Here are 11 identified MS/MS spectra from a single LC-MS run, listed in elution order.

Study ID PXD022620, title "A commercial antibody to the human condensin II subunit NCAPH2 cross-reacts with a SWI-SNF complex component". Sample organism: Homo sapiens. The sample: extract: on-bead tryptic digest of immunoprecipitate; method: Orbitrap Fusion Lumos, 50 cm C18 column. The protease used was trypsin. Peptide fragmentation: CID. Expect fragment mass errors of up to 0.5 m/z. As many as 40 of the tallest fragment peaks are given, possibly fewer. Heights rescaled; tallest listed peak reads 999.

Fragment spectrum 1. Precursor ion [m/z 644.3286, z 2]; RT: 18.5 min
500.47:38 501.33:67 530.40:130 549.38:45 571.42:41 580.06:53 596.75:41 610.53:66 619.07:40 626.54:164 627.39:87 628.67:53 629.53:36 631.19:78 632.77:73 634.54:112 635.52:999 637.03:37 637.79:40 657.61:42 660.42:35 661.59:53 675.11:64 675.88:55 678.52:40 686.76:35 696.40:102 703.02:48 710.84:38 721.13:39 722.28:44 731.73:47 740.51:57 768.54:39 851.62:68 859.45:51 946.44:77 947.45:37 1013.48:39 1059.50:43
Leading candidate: EVLSYFHHQK (99%)
Annotation:
precursor-18(2+)	635.52
y8(2+)	530.40
y5	696.40
y7	946.44
y6	859.45
y4	549.38
y8	1059.50
b8	1013.48
y7 13C	947.45

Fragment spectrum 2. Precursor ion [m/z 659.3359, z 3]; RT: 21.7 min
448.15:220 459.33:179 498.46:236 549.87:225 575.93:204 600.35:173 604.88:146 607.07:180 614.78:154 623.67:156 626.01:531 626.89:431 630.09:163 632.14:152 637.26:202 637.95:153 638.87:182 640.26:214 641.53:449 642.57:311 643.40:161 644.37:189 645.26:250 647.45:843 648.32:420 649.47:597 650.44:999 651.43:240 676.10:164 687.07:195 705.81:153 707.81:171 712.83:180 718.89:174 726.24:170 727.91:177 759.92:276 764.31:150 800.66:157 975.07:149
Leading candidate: QRPLTASLQCNSTAQTEK (90%)
Annotation:
b12(2+)	650.44
b6-18	649.47
b12-18(2+)	641.53
b9(2+)	498.46
b10(2+)	549.87
b11(2+)	607.07
b15(2+)	800.66
y7	764.31

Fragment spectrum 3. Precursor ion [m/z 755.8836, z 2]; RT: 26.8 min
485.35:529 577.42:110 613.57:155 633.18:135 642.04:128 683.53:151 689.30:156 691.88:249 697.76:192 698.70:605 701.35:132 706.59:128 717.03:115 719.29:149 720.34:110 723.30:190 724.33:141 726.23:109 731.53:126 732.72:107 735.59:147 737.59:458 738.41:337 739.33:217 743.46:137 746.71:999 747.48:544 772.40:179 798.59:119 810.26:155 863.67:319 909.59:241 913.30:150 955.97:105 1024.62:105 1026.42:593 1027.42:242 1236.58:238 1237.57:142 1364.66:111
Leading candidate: DLEEDHACIPIKK (90%)
Annotation:
precursor-18(2+)	746.71
y12(2+)	698.70
b9	1026.42
y4	485.35
b9 13C	1027.42
y8	909.59
b11	1236.58
b6	739.33
y7	772.40
b7	810.26
b8	913.30
b11 13C	1237.57
y6	701.35
y11(2+)	642.04
b12	1364.66
y10(2+)	577.42
y9	1024.62

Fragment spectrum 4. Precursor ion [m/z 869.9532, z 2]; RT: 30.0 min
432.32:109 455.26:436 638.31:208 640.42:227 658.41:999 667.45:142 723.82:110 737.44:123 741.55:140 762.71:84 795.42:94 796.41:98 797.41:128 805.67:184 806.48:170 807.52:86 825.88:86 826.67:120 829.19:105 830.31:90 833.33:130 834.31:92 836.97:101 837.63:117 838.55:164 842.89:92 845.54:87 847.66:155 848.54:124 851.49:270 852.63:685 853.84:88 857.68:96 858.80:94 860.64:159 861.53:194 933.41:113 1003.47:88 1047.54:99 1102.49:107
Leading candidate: KSHQIEELEQQIEK (90%)
Annotation:
b7	852.63

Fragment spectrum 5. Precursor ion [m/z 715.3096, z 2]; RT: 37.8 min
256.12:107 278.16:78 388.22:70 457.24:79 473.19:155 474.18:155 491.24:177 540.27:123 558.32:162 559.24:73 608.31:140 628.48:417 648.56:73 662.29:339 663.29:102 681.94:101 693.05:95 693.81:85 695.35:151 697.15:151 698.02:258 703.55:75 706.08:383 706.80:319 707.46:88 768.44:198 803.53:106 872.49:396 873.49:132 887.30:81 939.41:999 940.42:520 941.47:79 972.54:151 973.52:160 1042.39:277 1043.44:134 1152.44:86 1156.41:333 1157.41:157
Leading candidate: SSVNCPFSSQDMK (90%)
Annotation:
y8	939.41
y8 13C	940.42
y11(2+)	628.48
precursor-18(2+)	706.08
y10	1156.41
y9	1042.39
b5	491.24
y10 13C	1157.41
b5-18	473.19
y6	695.35
y5	608.31
y9 13C	1043.44
b3-18	256.12
b11	1152.44
y2	278.16
b4	388.22

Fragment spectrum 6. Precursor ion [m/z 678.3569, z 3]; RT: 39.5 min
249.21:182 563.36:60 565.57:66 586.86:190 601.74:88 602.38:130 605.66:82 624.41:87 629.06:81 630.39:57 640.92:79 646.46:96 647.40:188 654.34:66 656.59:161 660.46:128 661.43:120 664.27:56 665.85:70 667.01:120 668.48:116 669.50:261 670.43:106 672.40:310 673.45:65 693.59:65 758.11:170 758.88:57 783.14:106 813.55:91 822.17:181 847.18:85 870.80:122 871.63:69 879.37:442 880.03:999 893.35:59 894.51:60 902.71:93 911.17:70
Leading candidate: IVQKNDPFVVDCSDKLGR (90%)
Annotation:
precursor-18(3+)	672.40
y12(2+)	668.48
y14(2+)	783.14
y15(2+)	847.18
y17(3+)	640.92
y16(2+)	911.17
y8	893.35

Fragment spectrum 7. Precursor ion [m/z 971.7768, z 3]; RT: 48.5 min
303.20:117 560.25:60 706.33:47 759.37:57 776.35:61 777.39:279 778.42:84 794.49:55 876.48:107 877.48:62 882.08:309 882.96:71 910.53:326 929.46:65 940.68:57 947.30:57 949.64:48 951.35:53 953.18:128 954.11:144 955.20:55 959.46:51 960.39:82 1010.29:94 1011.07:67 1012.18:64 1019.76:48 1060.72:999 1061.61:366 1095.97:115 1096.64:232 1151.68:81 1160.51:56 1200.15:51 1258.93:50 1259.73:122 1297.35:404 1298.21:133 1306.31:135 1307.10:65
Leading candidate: QGPGGPTQAPPYPGMNRTDDMMVPDQR (90%)
Annotation:
y18(2+)	1060.72
b25-18(2+)	1297.35
y25(3+)	910.53
y15(2+)	882.08
b9-17	777.39
b25(2+)	1306.31
b19-18(2+)	953.18
y2	303.20
y19(2+)	1095.97
y7	876.48
b9-17 13C	778.42
b12	1151.68
y26(3+)	929.46
y7 13C	877.48
b9	794.49
b23(2+)	1200.15
b20(2+)	1019.76
b8-17	706.33

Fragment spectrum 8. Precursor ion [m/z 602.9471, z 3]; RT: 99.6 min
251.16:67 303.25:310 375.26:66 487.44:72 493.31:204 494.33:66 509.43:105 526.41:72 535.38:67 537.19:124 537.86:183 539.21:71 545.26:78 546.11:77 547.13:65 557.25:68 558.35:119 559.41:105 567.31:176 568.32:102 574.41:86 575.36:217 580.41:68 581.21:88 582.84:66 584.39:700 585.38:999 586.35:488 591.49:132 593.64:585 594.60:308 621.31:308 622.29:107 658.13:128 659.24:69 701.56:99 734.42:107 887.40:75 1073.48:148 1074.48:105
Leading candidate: DPQGFINDWLQSQCR (90%)
Annotation:
b10(2+)	593.64
y5	621.31
y9(2+)	575.36
y4	493.31
b9	1073.48
b11(2+)	658.13
b9(2+)	537.19
y5 13C	622.29
y6	734.42
y8-18(2+)	509.43
b9 13C	1074.48
b12(2+)	701.56
b5	545.26
b8	887.40
y4 13C	494.33

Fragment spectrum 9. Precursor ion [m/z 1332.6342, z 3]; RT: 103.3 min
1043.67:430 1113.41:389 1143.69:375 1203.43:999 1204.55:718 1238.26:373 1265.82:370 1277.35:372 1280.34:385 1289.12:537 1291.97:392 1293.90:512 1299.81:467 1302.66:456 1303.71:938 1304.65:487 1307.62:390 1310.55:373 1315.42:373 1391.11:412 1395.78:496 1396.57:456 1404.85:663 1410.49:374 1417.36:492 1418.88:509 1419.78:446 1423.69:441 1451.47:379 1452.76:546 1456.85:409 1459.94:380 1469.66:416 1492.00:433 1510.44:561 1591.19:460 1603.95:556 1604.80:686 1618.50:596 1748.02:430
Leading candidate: QLSSSSGNTDTQADEDERAQESQIDFLNSVIVDLQR (90%)
Annotation:
y11	1303.71
y28(2+)	1618.50
y26(2+)	1510.44
y12	1418.88
y24(2+)	1395.78
y11 13C	1304.65
y22(2+)	1302.66
y12 13C	1419.78
y9	1043.67
y25(2+)	1459.94
y21(2+)	1238.26

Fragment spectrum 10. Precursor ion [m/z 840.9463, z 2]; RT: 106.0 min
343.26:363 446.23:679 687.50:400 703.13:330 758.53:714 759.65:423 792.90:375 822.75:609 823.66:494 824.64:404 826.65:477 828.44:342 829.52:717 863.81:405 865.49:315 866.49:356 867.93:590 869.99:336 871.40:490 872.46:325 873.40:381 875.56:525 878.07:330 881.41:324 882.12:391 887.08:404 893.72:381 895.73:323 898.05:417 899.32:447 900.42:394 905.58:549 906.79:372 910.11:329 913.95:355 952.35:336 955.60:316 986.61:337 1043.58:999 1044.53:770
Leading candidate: YIFTLGDIAQLCPAR (90%)
Annotation:
y10	1043.58
y10 13C	1044.53
y7	758.53
y4	446.23
y8	871.40
y7 13C	759.65
y6	687.50
y3	343.26
y9	986.61
y13(2+)	703.13
y8 13C	872.46

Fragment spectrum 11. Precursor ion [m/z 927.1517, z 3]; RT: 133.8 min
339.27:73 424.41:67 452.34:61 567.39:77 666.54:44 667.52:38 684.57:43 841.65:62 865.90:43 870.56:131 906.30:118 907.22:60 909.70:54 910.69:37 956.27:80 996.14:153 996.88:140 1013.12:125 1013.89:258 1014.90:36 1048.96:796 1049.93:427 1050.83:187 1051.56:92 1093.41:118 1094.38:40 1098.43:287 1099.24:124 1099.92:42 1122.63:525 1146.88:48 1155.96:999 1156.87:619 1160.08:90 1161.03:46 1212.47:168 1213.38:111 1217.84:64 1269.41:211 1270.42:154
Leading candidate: ELNIDVADVESLLVQCILDNTIHGR (90%)
Annotation:
y21(2+)	1155.96
y19(2+)	1048.96
b10	1098.43
y11 or y23(2+)	1269.41
y22(2+)	1212.47
b8	870.56
y18(2+)	1013.12
y16(2+)	906.30
y15(2+)	841.65